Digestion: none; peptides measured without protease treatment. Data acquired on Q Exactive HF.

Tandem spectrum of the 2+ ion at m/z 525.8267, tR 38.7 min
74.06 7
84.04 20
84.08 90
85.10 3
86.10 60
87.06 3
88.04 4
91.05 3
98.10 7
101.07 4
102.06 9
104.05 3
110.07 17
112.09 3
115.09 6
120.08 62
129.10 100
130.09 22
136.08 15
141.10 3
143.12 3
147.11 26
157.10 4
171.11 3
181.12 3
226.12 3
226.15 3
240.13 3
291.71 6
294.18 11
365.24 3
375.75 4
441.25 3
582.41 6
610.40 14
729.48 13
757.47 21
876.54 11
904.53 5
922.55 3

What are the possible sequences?
GVLRALFFK
How sure: firm

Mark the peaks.
84.08: imm K-NH3, 86.10: imm L/I, 112.09: imm R-NH3, 120.08: imm F, 129.10: a_2+, 130.09: y_1-NH3+, 147.11: y_1+, 157.10: b_2+, 294.18: y_2+, 441.25: y_3+, 582.41: a_6+, 610.40: b_6+, 729.48: a_7+, 757.47: b_7+, 876.54: a_8+, 904.53: b_8+